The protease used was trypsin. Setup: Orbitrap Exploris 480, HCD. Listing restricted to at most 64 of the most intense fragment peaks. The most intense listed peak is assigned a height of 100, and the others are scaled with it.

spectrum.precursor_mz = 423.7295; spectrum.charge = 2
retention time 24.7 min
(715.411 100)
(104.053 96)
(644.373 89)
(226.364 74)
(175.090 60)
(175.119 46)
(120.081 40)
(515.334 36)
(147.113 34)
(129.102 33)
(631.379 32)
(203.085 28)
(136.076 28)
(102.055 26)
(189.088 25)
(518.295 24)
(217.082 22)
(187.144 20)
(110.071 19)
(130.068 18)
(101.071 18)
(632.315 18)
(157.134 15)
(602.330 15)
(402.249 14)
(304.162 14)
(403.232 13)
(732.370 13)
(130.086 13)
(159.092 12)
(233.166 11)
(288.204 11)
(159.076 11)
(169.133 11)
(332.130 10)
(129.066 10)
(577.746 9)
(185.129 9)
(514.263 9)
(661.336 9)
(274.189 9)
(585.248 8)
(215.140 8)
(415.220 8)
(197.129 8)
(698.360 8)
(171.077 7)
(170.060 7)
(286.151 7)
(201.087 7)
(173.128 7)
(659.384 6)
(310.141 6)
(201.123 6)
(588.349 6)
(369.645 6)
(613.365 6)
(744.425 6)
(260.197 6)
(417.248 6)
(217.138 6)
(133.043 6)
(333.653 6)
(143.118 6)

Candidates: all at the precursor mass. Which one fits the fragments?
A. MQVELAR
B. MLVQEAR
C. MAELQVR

Answer: C

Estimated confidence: 99%
Peak identities: y6 = 715.411, imm M = 104.053, y5 = 644.373, a2 = 175.090, y1 = 175.119, y4 = 515.334, b2 = 203.085, imm E = 102.055, imm Q = 101.071, y3 = 402.249, b3 = 332.130, y2 = 274.189, prec-17^2 = 415.220